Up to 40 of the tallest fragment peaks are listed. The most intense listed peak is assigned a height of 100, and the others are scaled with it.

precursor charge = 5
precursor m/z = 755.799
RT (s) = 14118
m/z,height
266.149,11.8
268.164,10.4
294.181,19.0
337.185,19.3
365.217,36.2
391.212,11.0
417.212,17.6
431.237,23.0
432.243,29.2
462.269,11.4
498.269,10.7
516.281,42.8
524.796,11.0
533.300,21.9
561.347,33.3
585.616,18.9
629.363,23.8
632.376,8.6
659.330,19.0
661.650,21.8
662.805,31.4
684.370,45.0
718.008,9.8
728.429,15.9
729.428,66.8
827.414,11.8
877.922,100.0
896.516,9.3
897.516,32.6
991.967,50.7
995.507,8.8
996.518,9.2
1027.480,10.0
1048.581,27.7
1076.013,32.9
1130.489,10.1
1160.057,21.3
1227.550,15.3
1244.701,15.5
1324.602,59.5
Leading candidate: IVPTAFVPAPPVAPVPAPAPMPPVHPPPPMEDEPTSK (90%)
Mods: none
Molecular formula: C177H272N40O47S2
Monoisotopic mass: 3773.9565 Da
Share of listed intensity explained: 67%
Protein: Splicing factor 3A subunit 1 (SF3A1, Q15459)
Residues: 647-683
Species: Homo sapiens
Stretches of unproven order: I1-F6, P8-A9, P10-V15, P16-A17, P20-M21, P22-H25, P28-E33, P34-K37
Annotated peaks:
266.15  int PAP
268.16  int VPA
294.18  int PPV
337.19  int PAPA
365.22  int VPAP
417.21  int PTAF
431.24  int PPVH
432.24  y4
462.27  int PAPPV
516.28  int PTAFV
585.62  y16 3+
629.36  b6
659.33  int PMPPVH
661.65  y18 3+
662.81  y12 2+
728.43  b7
877.92  y16 2+
896.52  b9
991.97  y18 2+
1027.48  y19 2+
1076.01  y20 2+
1130.49  y10
1160.06  y22 2+
1227.55  y11
1324.60  y12

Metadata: The sample was prepared from Homo sapiens. Experimental condition: strain: K562; treatment: none (nuclear proteome); extract: nuclear extract, FASP digest; method: label-free, SAX fractionation; fraction: SAX pH 8. Fragment ions were generated by HCD.